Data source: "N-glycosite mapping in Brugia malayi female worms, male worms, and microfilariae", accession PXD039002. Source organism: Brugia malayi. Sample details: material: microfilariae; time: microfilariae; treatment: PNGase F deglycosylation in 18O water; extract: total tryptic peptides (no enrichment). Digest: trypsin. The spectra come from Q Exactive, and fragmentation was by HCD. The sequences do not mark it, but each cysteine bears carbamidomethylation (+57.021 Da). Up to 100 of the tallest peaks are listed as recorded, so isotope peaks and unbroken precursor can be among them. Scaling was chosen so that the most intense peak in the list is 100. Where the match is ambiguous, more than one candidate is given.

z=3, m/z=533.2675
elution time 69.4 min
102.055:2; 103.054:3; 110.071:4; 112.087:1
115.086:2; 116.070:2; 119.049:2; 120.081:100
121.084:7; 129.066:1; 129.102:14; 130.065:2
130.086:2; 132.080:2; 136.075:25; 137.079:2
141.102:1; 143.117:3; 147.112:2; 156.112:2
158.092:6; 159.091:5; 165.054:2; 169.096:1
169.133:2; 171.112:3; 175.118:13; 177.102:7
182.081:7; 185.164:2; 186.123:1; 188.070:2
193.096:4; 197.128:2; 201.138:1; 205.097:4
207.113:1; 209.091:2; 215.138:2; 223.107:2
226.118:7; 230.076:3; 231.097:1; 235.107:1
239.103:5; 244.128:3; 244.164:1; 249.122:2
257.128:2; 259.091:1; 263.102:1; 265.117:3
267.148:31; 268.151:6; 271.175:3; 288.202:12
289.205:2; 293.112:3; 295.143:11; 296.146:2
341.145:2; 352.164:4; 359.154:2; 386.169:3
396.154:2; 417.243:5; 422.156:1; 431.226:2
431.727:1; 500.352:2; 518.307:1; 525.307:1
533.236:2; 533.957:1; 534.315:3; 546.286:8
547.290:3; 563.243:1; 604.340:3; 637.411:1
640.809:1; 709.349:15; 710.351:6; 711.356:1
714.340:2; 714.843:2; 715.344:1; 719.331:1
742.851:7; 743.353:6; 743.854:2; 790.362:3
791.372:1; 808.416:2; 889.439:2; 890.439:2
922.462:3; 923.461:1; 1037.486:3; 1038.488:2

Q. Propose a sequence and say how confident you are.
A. LGFDKDNVYEELR
Confidence in the match: 0.99

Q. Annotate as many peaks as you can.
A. imm. E at 102.055; imm. R-NH3 at 112.087; imm. F at 120.081; imm. F isotope at 121.084; imm. Y at 136.075; imm. Y isotope at 137.079; a2+ at 143.117; y1-NH3+ at 158.092; b2+ at 171.112; y1+ at 175.118; internal-GF-CO at 177.102; internal-GF at 205.097; internal-DN at 230.076; internal-EE-CO at 231.097; internal-FD-CO at 235.107; internal-DK at 244.128; internal-EE at 259.091; internal-FD at 263.102; internal-YE-CO at 265.117; y2-NH3+ at 271.175; y2+ at 288.202; y2+ isotope at 289.205; internal-YE at 293.112; internal-DKD at 359.154; y3+ at 417.243; internal-YEE at 422.156; y4+ at 546.286; y4+ isotope at 547.290; y10++ at 640.809; y5+ at 709.349; y5+ isotope at 710.351; y5+ 2nd isotope at 711.356; y11++ at 714.340; y11++ isotope at 714.843; y11++ 2nd isotope at 715.344; y12++ at 742.851; y12++ isotope at 743.353; y12++ 2nd isotope at 743.854; b7+ at 790.362; b7+ isotope at 791.372; y6+ at 808.416; b8+ at 889.439; b8+ isotope at 890.439; y7+ at 922.462; y7+ isotope at 923.461; y8+ at 1037.486; y8+ isotope at 1038.488

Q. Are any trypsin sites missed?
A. The number of missed sites is 1: after K5.